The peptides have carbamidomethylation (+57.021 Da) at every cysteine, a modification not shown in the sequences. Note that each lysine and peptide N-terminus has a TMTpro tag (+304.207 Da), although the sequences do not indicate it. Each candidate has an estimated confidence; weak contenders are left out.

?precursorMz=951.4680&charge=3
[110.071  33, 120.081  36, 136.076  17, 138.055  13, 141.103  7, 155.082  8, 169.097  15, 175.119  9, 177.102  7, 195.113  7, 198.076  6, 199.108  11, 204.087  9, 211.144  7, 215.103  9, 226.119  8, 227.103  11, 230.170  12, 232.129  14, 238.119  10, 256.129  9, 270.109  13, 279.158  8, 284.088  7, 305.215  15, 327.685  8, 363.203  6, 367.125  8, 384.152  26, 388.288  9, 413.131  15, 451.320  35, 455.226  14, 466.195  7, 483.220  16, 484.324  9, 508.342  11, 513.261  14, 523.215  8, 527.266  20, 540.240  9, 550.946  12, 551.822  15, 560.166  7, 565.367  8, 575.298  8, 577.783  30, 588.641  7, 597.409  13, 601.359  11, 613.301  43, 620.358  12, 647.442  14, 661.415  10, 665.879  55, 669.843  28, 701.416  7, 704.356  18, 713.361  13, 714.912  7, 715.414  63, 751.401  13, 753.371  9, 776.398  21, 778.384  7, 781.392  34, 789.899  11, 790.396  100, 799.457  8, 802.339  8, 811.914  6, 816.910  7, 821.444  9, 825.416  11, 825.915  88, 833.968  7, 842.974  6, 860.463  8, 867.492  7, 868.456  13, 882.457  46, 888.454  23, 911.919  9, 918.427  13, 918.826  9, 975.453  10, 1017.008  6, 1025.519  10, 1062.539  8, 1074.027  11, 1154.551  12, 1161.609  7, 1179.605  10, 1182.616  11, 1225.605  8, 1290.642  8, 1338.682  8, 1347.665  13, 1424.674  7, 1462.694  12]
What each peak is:
175.119	y1
778.384	y7
1062.539	y10
1161.609	y11
1290.642	y12
1347.665	y13
1462.694	y14
661.415	b4
821.444	b5
1182.616	b8
753.371	b11 2+
110.071	imm(H)
120.081	imm(F)
305.215	intact tag
Peptide: ATALCVFDAHDGEVNAVQFSPGSR, 85%
Mods: only the fixed ones; Molecular formula: C117[13C]7H191N33[15N]2O40S; Calculated monoisotopic mass: 2851.3884 Da; Mass error: -2.2 ppm; Matched intensity: 12%; Backbone bonds with an ion: 10 of 23; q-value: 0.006; Residues the ladder does not order: A1-L4, V6-D8, A9-H10, N15-V17, Q18-S23

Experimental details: Sample species: Homo sapiens. Sample details: strain: HEC-50B; material: cells; time: 12 days culture; extract: phosphopeptides (Fe-NTA enrichment); mixed conditions: wild type and MAPK14 knockout, 2D monolayer and 3D spheroid; fraction: 4. Proteolytic enzyme: trypsin. Which instrument and fragmentation? Orbitrap Exploris 480 and HCD.